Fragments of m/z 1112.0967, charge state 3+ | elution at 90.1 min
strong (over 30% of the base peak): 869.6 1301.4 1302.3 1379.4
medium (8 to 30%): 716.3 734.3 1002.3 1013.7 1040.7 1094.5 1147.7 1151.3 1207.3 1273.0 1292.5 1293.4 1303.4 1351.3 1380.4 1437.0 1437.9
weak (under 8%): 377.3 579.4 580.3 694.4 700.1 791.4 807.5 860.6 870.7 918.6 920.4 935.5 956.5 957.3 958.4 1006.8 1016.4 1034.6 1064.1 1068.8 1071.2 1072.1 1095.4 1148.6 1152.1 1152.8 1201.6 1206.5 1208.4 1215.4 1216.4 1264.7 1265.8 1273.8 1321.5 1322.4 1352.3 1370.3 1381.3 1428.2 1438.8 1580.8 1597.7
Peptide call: DTDMDGVGDQC(cam)DNC(pam)PLEHNPDQLDSDSDR 75%
Observed mass: 3333.268 Da
Annotated peaks: 1301.4 [y22^2], 1379.4 [y24^2], 869.6 [y15^2], 1437.0 [y25^2], 1094.5 [b19^2], 734.3 [b7], 1013.7 [y17^2], 1151.3 [y19^2], 1147.7 [y10], 716.3 [b7-H2O], 1148.6 [y10 M+1], 579.4 [y5], 1071.2 [y18^2], 1580.8 [b28^2], 694.4 [y6], 807.5 [y7], 935.5 [y8], 1597.7 [b14], 956.5 [y16^2], 377.3 [y3], 791.4 [b8], 1016.4 [b10-H2O], 1264.7 [b22^2], 580.3 [y5 M+1]

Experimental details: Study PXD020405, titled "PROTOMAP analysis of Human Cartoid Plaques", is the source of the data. Source organism: Homo sapiens. Recorded for this sample: material: carotid atherosclerotic plaque tissue; clinical group: carotid atherosclerosis; method: SDS-PAGE in-gel tryptic digest, label-free LC-MS/MS; fraction: gel band 3. The digesting enzyme was trypsin. Spectra were acquired by CID fragmentation. Low-resolution MS/MS; allow 0.5 m/z on fragment masses.